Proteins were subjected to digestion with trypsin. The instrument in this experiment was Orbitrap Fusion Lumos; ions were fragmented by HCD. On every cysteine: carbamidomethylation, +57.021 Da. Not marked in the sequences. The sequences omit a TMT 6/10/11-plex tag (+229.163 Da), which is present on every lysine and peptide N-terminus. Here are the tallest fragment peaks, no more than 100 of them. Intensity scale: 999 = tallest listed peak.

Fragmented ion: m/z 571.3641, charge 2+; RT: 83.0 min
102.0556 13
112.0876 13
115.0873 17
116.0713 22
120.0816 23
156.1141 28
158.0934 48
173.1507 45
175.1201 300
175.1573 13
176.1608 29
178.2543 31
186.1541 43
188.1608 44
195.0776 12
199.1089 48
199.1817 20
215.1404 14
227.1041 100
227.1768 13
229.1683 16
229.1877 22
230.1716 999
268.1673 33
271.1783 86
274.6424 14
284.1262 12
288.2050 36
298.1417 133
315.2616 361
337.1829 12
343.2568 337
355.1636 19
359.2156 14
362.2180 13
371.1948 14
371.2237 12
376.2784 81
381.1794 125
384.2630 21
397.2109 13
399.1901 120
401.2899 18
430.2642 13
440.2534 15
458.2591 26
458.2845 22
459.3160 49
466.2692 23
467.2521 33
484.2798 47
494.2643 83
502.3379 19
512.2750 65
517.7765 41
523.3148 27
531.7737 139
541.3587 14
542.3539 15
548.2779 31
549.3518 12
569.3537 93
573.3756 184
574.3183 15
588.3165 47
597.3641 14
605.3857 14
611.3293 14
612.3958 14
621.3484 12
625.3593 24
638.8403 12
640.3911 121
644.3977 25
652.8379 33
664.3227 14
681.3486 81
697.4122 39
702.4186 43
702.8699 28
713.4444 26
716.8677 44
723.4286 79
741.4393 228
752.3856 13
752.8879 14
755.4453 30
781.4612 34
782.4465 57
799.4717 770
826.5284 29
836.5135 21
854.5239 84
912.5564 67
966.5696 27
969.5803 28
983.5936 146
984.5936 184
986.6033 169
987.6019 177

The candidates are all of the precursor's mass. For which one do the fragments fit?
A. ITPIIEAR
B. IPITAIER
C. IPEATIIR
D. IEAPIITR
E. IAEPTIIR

Option C: IPEATIIR. Matched fragment ions of the b and y series: 4 for A, 4 for B, 12 for C, 5 for D and 9 for E.

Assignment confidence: confident, 99%
Fragment assignments:
imm E	102.06
imm R-17	112.09
y1-17	158.09
y1	175.12
int. PE-28	199.11
int. II-28	199.18
int. TI	215.14
int. PE	227.10
int. II	227.18
whole tag	230.17
y2-17	271.18
y2	288.21
int. PEA	298.14
a1	315.26
b1	343.26
y3-17	384.26
int. PEAT	399.19
y3	401.29
y4	502.34
int. PEATI	512.28
a3	541.36
b3	569.35
y5	573.38
a4	612.40
int. PEATII	625.36
b4	640.39
y6	702.42
a5	713.44
b5-18	723.43
b5	741.44
y7-18	781.46
y7-17	782.45
y7	799.47
a6	826.53
b6-18	836.51
b6	854.52